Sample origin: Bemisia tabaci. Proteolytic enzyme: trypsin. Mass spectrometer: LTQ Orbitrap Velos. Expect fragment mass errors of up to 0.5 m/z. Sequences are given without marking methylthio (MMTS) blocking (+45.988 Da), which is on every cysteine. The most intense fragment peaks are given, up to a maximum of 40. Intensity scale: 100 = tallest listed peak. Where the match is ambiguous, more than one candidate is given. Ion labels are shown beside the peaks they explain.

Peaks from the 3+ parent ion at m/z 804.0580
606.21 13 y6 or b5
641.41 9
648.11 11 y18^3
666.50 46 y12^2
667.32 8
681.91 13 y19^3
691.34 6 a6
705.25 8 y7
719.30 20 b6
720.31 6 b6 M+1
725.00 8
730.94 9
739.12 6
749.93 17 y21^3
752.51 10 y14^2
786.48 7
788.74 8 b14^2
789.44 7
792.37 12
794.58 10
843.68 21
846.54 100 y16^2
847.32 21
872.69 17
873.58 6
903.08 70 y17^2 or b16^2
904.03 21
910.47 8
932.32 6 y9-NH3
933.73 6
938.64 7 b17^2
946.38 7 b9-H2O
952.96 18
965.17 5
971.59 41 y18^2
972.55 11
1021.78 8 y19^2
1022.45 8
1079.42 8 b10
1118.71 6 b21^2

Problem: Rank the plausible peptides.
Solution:
1. YGFTHISTGDLLRDEVASGSER, 0.99

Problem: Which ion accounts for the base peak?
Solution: The signal at m/z 846.54 is annotated y16^2: the last 16 residues (STGDLLRDEVASGSER), charge 2+.

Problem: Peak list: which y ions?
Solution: y7, y12, y14, y16, y18, y19 and y21.

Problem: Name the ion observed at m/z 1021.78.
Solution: That's y19^2 at m/z 1021.78, in other words the last 19 residues (THISTGDLLRDEVASGSER), charge 2+.

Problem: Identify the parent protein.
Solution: Adenylate kinase (BEMITA_LOCUS11541, A0A9P0F5Q5), residues 36 to 57.